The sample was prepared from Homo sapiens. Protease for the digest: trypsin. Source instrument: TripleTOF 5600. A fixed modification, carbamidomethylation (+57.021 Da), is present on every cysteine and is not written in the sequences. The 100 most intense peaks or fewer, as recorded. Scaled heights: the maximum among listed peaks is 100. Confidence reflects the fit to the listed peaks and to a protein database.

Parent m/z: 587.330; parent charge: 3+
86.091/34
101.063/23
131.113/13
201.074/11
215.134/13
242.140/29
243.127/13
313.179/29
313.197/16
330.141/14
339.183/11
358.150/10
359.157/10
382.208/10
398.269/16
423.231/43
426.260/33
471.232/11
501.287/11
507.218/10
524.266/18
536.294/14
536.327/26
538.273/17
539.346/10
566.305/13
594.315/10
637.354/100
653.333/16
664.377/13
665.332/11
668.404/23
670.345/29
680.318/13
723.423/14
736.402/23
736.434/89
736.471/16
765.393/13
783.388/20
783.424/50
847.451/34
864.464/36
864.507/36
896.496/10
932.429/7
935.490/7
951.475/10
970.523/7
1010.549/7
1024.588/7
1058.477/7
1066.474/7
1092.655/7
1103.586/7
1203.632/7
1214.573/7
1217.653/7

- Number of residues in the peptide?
  Number of residues: 15.

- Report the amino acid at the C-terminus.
  Arginine [R].

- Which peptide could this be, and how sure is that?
    LQAILEDIQVTLFTR, 0.99

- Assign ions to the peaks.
  - y3, 423.231
- y4, 536.327
- b5, 539.346
- y5, 637.354
- b6, 668.404
- y6, 736.434
- b7, 783.424
- y7-NH3, 847.451
- y7, 864.507
- b8, 896.496
- b9, 1024.588
- y10-H2O, 1203.632